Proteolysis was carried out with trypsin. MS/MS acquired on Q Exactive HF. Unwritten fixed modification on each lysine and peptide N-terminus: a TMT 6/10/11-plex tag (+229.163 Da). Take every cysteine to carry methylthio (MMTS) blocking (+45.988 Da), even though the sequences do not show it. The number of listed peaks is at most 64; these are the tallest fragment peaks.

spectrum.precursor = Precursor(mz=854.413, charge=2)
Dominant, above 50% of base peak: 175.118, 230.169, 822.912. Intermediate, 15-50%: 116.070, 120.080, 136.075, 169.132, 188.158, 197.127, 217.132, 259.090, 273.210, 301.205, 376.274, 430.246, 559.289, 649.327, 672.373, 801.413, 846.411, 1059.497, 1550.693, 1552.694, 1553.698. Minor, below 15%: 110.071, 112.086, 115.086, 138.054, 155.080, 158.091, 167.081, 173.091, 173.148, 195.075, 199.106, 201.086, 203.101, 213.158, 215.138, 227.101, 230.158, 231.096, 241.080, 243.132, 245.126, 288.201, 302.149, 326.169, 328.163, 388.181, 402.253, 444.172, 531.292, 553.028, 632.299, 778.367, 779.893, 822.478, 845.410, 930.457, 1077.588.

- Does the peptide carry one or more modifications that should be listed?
  None.

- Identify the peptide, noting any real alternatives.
  AEELEEEPFTER
Confidence: 99%

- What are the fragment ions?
  m/z 112.09: imm(R-NH3)
m/z 120.08: imm(F)
m/z 158.09: y1-NH3
m/z 175.12: y1
m/z 230.17: tag ion
m/z 273.21: a1
m/z 301.21: b1
m/z 388.18: y3-NH3
m/z 402.25: a2
m/z 430.25: b2
m/z 531.29: a3
m/z 559.29: b3
m/z 632.30: y5-NH3
m/z 649.33: y5
m/z 672.37: b4
m/z 778.37: y6
m/z 801.41: b5
m/z 845.41: parent-H2O++
m/z 930.46: b6
m/z 1059.50: b7

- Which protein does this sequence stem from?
  Thyroid hormone receptor-associated protein 3 (Thrap3, Q5M7V8, Rattus norvegicus), residues 482 to 493; it is shared, with other genes numbering 1.

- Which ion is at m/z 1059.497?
  That's b7 at m/z 1059.497, in other words the first 7 residues (AEELEEE), charge 1+.

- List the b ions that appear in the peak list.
  b1, b2, b3, b4, b5, b6 and b7.